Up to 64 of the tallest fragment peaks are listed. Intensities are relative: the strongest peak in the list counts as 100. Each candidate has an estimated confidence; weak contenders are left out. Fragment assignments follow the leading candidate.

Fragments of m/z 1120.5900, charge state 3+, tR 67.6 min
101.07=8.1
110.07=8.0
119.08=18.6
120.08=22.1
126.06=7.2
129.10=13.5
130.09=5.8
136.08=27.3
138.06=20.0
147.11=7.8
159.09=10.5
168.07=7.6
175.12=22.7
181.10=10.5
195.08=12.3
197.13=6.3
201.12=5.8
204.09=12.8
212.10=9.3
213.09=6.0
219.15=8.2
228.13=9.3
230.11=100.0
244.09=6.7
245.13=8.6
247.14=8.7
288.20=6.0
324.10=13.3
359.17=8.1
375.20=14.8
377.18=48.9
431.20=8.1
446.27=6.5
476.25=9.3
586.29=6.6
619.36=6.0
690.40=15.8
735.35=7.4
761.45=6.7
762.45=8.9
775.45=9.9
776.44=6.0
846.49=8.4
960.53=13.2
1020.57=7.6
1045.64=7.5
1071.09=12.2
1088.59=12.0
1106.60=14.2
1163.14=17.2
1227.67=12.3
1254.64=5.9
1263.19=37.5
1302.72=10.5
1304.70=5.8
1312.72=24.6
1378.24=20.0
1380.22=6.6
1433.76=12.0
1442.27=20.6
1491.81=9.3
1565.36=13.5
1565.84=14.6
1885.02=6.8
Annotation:
230.11 b_2
377.18 b_3
1263.19 y_23(2+)
1312.72 y_24(2+)
175.12 y_1
120.08 immonium F
1442.27 y_26(2+)
1378.24 y_25(2+)
1163.14 y_21(2+)
375.20 int. QFV
1106.60 y_20(2+)
1565.36 y_28(2+)
960.53 y_9
1227.67 y_22(2+)
1071.09 y_19(2+)
1433.76 y_26-NH3(2+)
1088.59 y_10
1302.72 y_12
775.45 y_7
1491.81 y_27(2+)
476.25 b_4
228.13 int. VQ
212.10 b_2-H2O
247.14 int. FV
846.49 y_8
219.15 int. FV-CO
359.17 b_3-H2O
101.07 immonium Q
1020.57 y_18(2+)
735.35 b_6
586.29 b_5-H2O
619.36 y_5
213.09 b_2-NH3
288.20 y_2
201.12 int. SL
Top candidate: TQFVQMVAELATRPQNIETLQNAGVMSLLR as its M+1 isotope (high, 90%)
Molecular formula: C145H244N42O45S2; Monoisotopic mass: 3357.7537 Da; Explained intensity: 66%; Backbone bonds with an ion: 19 of 29; Source protein: Sperm-associated antigen 6 (SPAG6, O75602); Species: Homo sapiens; Residues whose order the peaks leave open: T1-Q2, R13-E18, T19-L20, G24-V25, M26-L28

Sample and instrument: This sample is of Homo sapiens origin. Sample details: material: ejaculated spermatozoa. The protease used was trypsin. Frag. method: HCD.